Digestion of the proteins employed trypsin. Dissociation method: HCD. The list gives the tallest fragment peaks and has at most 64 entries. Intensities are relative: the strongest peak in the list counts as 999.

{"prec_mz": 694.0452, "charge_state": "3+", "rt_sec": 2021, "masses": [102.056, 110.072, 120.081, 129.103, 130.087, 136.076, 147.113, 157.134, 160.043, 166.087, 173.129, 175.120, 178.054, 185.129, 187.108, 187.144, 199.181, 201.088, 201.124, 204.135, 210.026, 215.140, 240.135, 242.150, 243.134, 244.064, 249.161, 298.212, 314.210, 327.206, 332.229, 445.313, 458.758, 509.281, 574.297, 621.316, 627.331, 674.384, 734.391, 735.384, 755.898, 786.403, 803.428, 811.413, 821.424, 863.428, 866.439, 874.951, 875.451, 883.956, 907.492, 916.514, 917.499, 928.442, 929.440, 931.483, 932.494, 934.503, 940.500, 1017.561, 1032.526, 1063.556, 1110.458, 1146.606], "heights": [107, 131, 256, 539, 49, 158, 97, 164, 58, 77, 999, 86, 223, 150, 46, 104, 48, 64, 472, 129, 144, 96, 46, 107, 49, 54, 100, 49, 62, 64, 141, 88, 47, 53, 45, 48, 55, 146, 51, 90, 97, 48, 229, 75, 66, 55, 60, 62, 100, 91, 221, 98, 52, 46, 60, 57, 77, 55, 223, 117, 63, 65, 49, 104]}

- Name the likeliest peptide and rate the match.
  SIIQQHNLETLENDIKGK
How sure: almost certain

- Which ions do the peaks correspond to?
  immonium E 102.056 | immonium H 110.072 | y1-H2O 129.103 | y1-NH3 130.087 | y1 147.113 | a2 173.129 | y2-NH3 187.108 | internal TL-CO 187.144 | b2 201.124 | y2 204.135 | internal TL 215.140 | internal IQ 242.150 | internal LE 243.134 | b3 314.210 | y3 332.229 | y4 445.313 | y8++ 458.758 | y9++ 509.281 | b10-NH3++ 574.297 | y6 674.384 | y13++ 755.898 | y7-NH3 786.403 | y7 803.428 | y14-NH3++ 811.413 | b7 821.424 | b15-NH3++ 866.439 | b15++ 874.951 | y15-NH3++ 875.451 | y15++ 883.956 | y8 916.514 | y16-H2O++ 931.483 | b8 934.503 | y16++ 940.500 | y9 1017.561 | b9 1063.556 | y10 1146.606

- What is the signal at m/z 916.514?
  The signal at m/z 916.514 corresponds to y8, namely the last 8 residues (LENDIKGK), charge 1+.